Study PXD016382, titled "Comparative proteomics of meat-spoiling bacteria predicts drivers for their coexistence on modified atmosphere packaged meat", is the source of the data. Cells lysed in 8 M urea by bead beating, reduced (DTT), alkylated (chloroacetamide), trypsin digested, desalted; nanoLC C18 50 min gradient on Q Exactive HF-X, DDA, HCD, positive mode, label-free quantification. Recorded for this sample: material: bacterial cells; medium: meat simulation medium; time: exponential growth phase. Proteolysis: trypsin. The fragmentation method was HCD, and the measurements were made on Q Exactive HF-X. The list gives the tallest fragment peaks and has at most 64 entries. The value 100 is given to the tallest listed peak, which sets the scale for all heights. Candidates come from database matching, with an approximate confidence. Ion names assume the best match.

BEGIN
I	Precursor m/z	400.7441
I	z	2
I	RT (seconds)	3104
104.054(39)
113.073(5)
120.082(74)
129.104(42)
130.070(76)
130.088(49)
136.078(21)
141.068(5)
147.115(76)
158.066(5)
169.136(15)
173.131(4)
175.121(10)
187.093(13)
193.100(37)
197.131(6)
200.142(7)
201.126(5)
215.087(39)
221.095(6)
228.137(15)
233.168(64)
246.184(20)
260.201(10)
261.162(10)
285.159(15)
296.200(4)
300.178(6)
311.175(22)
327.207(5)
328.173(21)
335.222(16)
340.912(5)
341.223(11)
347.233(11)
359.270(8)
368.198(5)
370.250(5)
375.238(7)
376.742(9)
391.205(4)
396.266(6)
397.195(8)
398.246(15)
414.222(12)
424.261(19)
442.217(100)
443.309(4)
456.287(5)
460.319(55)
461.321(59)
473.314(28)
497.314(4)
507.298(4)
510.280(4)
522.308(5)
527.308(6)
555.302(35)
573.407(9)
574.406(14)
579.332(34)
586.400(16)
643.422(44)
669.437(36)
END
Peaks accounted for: 147.115 y1 | 246.184 y2 | 359.270 y3 | 473.314 y4 | 586.400 y5 | 643.422 y6 | 158.066 b1 | 215.087 b2 | 328.173 b3 | 442.217 b4 | 555.302 b5 | 129.104 y1-H2O | 130.088 y1-NH3 | 456.287 y4-NH3 | 130.070 a1 | 187.093 a2 | 300.178 a3 | 414.222 a4 | 527.308 a5 | 200.142 internal-LN-CO | 228.137 internal-LN | 285.159 internal-GLN | 327.207 internal-NLV | 341.223 internal-LNL | 398.246 internal-GLNL | 104.054 immonium M
Leading candidate: [+26.0157]-MGLNLVK [90%]
Mods: an acetaldehyde adduct on the N-terminus
Share of listed intensity explained: 53%
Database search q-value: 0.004
Protein: Decarboxylating 6-phosphogluconate dehydrogenase (gnd, A0AB35G114)
Location: 11-17